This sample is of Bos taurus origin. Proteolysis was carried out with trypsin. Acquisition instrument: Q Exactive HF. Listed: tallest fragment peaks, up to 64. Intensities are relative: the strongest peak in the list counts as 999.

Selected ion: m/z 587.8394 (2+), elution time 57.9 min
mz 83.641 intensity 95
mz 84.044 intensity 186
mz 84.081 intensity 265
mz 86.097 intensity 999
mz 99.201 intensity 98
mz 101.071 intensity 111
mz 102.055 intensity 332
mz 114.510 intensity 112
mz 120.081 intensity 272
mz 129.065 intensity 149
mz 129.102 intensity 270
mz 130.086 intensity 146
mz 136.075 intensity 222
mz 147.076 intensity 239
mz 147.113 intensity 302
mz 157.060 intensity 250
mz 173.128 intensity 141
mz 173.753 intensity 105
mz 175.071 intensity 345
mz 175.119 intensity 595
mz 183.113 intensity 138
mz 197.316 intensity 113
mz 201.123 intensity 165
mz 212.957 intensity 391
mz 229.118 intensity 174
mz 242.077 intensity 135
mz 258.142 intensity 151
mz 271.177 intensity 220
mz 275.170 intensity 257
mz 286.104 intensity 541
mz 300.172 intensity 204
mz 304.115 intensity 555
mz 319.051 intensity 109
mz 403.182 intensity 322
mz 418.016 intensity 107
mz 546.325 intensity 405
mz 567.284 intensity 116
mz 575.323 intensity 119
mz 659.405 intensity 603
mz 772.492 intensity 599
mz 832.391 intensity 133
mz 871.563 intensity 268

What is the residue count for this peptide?
Its length is 11 residues.

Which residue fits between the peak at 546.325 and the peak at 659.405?
The gap amounts to 113.080; the matching residue is leucine or isoleucine (L/I) at residue mass 113.084.

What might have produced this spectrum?
SSEVLLSALQK (firm)

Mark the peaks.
{"84.044": "imm(E-H2O)", "84.081": "imm(K-NH3)", "86.097": "imm(L/I)", "101.071": "imm(Q)", "102.055": "imm(E)", "129.102": "y(1)-H2O", "130.086": "y(1)-NH3", "147.076": "a(2)", "147.113": "y(1)", "157.060": "b(2)-H2O", "173.128": "LS-CO internal", "175.071": "b(2)", "183.113": "LS-H2O internal", "201.123": "LS internal", "229.118": "EV internal", "258.142": "y(2)-NH3", "275.170": "y(2)", "286.104": "b(3)-H2O", "304.115": "b(3)", "403.182": "b(4)", "546.325": "y(5)", "659.405": "y(6)", "772.492": "y(7)", "871.563": "y(8)"}

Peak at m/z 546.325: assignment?
m/z 546.325 is identified as y(5), representing the last 5 residues (SALQK), charge 1+.

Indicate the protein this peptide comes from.
Unconventional myosin-VI (MYO6, E1BPK6), residues 905 to 915.

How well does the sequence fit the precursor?
Calculation gives m/z 587.8375, hence an error of +3.2 ppm.